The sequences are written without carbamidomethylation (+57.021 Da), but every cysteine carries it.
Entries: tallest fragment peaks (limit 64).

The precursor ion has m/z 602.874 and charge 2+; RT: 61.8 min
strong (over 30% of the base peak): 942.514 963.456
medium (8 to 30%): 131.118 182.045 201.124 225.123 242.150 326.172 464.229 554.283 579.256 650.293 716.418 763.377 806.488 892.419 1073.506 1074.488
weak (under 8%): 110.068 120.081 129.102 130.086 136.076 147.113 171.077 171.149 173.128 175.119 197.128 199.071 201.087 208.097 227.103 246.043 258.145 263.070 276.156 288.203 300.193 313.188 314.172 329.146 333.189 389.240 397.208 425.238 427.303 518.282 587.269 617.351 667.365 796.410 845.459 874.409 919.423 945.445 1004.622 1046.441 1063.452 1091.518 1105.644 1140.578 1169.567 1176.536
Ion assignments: 806.49: y7, 201.12: b2, 129.10: y1-H2O, 173.13: a2, 300.19: b3, 147.11: y1, 1004.62: y9, 130.09: y1-NH3
ID: TVVVPQILHAK, 90%
Modifications: none; Chemical formula: C56H97N15O14; Monoisotopic mass: 1203.7339 Da; Explained intensity: 9%; Bonds covered: 4 of 10; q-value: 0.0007; Measured neutral mass: 1203.733 Da; Residues the ladder does not order: T1-V2, P5-A10
Further peaks fit a co-eluting peptide: LQAELADMTGR, charge 2, m/z 602.80; its peaks: 175.12: y1, 242.15: b2, 313.19: b3, 333.19: y3, 464.23: y4, 579.26: y5, 650.29: y6, 763.38: y7, 892.42: y8, 963.46: y9, 1091.52: y10

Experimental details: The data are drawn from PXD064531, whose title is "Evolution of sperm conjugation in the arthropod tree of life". The enzyme used for digestion was trypsin. Mass spectrometer used: Orbitrap Fusion Lumos.